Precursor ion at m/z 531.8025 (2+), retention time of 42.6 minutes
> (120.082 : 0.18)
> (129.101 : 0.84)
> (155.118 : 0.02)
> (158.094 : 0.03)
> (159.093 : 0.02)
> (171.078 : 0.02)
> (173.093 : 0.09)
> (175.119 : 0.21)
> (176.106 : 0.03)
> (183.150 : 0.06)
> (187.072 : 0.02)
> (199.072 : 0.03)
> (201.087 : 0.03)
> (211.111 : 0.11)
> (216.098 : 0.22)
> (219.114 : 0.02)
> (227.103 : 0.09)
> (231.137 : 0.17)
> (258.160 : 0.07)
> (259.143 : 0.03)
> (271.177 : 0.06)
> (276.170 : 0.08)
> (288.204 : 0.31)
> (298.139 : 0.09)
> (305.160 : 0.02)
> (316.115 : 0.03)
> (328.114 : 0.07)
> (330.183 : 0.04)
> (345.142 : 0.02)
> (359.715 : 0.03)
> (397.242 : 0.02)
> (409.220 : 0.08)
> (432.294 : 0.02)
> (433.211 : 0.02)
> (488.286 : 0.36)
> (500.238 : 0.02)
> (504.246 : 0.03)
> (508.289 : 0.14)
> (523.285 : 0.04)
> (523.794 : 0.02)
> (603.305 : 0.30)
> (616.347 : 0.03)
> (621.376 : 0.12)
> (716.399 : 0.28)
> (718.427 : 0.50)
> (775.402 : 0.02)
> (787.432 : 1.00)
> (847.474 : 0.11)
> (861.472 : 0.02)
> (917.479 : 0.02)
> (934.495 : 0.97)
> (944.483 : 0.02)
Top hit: KFALDAELR (high)
Molecular formula: C48H79N13O14; Explained intensity: 58%; Backbone bonds with an ion: 7 of 8; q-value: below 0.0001; Measured neutral mass: 1061.590 Da; Residues the ladder does not order: A6-E7
Peak identities: 787.43 is y7, 934.50 is y8, 488.29 is y4, 288.20 is y2, 603.31 is y5, 716.40 is y6, 175.12 is y1, 120.08 is Imm-F, 173.09 is internal AE-CO, 276.17 is b2, 258.16 is b2-H2O, 271.18 is y2-NH3, 523.29 is precursor-NH3++, 330.18 is b3-NH3, 158.09 is y1-NH3, 259.14 is b2-NH3, 201.09 is internal AE, 316.12 is internal DAE, 917.48 is y8-NH3, 775.40 is b7, 219.11 is internal FA, 187.07 is internal DA
Apparently also in the isolation window: TNEPIVSFR, charge 2, m/z 531.78; its peaks: 216.10 is b2, 345.14 is b3, 409.22 is y3, 508.29 is y4, 621.38 is y5, 718.43 is y6, 847.47 is y7

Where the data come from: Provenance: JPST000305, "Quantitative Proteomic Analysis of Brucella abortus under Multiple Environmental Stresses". Source organism: Brucella abortus. The sample: strain: 104-M; material: cells. The protease here was trypsin. MS used: Q Exactive.